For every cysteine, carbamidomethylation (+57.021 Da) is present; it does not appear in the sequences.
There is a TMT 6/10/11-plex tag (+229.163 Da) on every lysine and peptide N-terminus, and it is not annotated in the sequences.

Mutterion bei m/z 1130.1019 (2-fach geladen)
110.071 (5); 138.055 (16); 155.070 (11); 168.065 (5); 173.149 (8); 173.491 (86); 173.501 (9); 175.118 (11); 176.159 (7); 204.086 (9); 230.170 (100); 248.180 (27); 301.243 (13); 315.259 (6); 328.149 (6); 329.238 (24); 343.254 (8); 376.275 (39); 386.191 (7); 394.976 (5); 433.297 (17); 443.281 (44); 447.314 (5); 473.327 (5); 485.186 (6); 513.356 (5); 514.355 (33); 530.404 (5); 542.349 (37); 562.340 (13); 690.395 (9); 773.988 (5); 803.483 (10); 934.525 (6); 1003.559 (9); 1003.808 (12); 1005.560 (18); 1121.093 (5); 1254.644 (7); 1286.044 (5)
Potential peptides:
  VNVPEEELDAMLQEGK, 99%
Chemical formula: C92[13C]8H165N21[15N]2O33S | Calculated mass: 2258.1870 Da | Precursor error: +1.0 ppm | Share of listed intensity explained: 58% | Backbone bonds with an ion: 10 of 15 | Measured neutral mass: 2258.189 Da
Peak annotations: tag ion 230.17; a1 301.24; b1 329.24; y1 376.28; y2 433.30; b2 443.28; int PEEE 485.19; a3 514.36; b3 542.35; y3 562.34; y4 690.40; y5 803.48; y6 934.53; y7 1005.56; parent-18^2 1121.09; b9 1254.64

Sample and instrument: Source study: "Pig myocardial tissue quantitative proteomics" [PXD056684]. The biological material was derived from Sus scrofa domesticus. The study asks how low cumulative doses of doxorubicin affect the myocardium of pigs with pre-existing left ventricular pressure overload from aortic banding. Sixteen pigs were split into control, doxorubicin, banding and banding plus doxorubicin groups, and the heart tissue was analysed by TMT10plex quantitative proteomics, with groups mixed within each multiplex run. Conditions of this sample: strain: Large White; material: myocardial tissue. Proteins were digested with trypsin. Which instrument and fragmentation? Orbitrap Fusion and HCD.